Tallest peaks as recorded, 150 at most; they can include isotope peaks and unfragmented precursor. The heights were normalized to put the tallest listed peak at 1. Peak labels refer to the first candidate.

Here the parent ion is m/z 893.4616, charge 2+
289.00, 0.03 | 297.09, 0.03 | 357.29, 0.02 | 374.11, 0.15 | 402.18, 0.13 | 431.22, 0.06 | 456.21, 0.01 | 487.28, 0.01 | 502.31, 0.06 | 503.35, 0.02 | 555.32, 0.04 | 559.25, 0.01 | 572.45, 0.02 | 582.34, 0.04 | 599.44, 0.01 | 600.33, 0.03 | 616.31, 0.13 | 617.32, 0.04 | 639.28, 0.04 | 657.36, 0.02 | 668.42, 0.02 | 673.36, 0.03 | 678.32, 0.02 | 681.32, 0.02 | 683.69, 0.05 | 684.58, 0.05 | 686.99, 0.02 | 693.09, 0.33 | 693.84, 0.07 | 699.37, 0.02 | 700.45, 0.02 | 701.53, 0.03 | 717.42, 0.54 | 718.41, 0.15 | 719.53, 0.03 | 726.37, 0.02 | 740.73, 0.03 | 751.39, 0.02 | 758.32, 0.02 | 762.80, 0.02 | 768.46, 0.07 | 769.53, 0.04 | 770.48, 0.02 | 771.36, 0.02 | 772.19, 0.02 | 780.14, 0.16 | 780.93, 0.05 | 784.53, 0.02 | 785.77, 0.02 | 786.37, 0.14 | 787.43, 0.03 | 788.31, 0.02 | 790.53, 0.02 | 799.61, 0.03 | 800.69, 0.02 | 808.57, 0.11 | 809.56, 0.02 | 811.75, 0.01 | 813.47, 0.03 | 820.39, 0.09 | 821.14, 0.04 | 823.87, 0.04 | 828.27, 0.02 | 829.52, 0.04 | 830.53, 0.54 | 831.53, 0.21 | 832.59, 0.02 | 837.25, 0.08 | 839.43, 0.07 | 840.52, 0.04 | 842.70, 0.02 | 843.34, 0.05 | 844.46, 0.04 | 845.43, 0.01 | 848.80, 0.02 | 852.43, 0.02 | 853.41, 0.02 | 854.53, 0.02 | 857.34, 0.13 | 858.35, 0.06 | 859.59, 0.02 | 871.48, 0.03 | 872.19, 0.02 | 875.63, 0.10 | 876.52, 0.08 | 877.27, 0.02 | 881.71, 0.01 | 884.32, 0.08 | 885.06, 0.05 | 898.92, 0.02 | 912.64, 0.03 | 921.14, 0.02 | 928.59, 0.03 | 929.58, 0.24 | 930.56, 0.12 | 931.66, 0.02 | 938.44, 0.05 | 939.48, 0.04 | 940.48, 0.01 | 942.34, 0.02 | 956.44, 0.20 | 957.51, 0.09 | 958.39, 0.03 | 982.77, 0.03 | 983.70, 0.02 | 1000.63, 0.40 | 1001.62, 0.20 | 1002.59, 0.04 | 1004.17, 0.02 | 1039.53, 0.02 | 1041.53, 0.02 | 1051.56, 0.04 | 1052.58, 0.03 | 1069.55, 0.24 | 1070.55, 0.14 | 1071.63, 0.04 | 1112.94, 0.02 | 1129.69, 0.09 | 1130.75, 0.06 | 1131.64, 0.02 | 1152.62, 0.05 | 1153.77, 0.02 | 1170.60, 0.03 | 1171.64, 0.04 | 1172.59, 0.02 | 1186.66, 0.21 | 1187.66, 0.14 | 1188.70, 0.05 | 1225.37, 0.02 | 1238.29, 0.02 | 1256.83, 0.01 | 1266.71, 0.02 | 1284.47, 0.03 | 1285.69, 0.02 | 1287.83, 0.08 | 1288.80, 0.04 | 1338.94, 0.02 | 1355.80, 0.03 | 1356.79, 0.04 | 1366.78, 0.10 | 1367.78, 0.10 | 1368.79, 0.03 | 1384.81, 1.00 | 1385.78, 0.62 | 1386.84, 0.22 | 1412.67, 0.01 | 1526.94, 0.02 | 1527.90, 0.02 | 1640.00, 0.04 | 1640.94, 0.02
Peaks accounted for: y4 = 431.22, y5 = 502.31, y6 = 616.31, y7 = 717.42, y8 = 830.53, y9 = 929.58, y10 = 1000.63, y11 = 1129.69, y12 = 1186.66, y13 = 1287.83, y14 = 1384.81, y14(2+) = 693.09, y15(2+) = 780.14, y16(2+) = 808.57, y17(2+) = 837.25, b4 = 402.18, b6 = 600.33, b7 = 657.36, b8 = 786.37, b9 = 857.34, b10 = 956.44, b11 = 1069.55, b12 = 1170.60, b14 = 1355.80, y7-H2O = 699.37, y8-NH3 = 813.47, y14-H2O = 1366.78, b6-H2O = 582.34, b7-H2O = 639.28, b8-H2O = 768.46, b9-H2O = 839.43, b10-H2O = 938.44, b11-H2O = 1051.56, b12-H2O = 1152.62, a8 = 758.32, y3 or a4 = 374.11, precursor-H2O(2+) = 884.32, y5 13C = 503.35, y6 13C = 617.32, y7 13C = 718.41, b8-H2O 13C = 769.53, b8 13C = 787.43, y8 13C = 831.53, b9-H2O 13C = 840.52, b9 13C = 858.35, y9 13C = 930.56, b10-H2O 13C = 939.48, b10 13C = 957.51, y10 13C = 1001.62, b11-H2O 13C = 1052.58, b11 13C = 1070.55, y11 13C = 1130.75, b12-H2O 13C = 1153.77, y12 13C = 1187.66, y13 13C = 1288.80, y14 13C = 1385.78
Proposed peptide: IGGC(pam)PTGEAVITNAGNLK
Confidence in the match: 99%
Formula: C75H128N22O26S
Calculated monoisotopic mass: 1784.9091 Da
Bond coverage: 14 of 17
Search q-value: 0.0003
Residues the ladder does not order: G15-K18

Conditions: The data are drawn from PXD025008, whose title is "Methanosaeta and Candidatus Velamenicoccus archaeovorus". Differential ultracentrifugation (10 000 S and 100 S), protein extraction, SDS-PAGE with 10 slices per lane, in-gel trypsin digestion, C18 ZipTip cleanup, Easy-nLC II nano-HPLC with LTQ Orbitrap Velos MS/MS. Conditions of this sample: run type: fraction series; organism: Methanosaeta and Candidatus Velamenicoccus archaeovorus (enrichment culture); material: cells; medium: methanogenic medium with limonene as carbon source; extract: 10 000 S pellet (10kS cells); fraction: gel slice 10. Protease used: trypsin. Mass spectrometer LTQ Orbitrap Velos, fragmentation CID. MS2 resolution: low (0.5 m/z tolerance).